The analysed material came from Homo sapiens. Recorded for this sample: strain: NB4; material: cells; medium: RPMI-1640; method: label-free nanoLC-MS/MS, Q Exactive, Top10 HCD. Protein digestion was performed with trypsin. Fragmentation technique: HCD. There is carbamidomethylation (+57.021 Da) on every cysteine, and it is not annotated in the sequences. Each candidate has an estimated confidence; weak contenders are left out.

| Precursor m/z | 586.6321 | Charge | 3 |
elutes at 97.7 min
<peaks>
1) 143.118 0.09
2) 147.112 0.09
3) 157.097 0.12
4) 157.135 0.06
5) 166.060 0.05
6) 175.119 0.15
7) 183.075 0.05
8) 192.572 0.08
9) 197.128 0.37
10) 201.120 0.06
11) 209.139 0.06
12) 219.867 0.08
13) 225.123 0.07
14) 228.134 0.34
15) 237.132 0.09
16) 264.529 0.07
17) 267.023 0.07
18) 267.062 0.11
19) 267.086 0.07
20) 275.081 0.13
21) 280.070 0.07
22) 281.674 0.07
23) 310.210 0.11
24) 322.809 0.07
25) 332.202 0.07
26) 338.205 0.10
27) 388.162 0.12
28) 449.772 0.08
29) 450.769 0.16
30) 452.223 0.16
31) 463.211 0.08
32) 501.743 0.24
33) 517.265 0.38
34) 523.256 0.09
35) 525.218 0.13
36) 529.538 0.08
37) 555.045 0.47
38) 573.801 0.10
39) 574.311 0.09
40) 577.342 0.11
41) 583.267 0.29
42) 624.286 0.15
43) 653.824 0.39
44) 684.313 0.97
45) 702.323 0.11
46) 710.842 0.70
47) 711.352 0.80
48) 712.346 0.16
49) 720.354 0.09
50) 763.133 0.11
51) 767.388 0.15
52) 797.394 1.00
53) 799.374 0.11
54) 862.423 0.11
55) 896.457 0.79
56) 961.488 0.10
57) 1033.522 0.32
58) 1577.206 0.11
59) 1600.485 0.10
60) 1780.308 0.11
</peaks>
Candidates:
- (pyro)-QLLNCLHVITMYNR | secure, 99%
Modified residues: cyclisation to pyroglutamate on the N-terminus
Molecular formula: C77H124N22O21S2
Theoretical neutral mass: 1756.8753 Da
Matched intensity: 62%
Backbone bonds with an ion: 10 of 13
Protein: Glycogen phosphorylase, liver form (PYGL, P06737)
Stretches of unproven order: Q1-L2, N4-C5, Y12-N13
Peak annotations: 175.119 y1, 197.128 a2, 209.139 int(HV-CO), 225.123 b2, 228.134 int(LN), 237.132 int(HV), 275.081 int(NC), 310.210 a3, 338.205 b3, 388.162 int(LNC), 452.223 y3, 517.265 y8++, 525.218 int(NCLH), 573.801 y9++, 583.267 y4, 653.824 b11++, 684.313 y5, 702.323 y11-NH3++, 710.842 y11++, 767.388 y12++, 797.394 y6, 862.423 b7, 896.457 y7, 961.488 b8, 1033.522 y8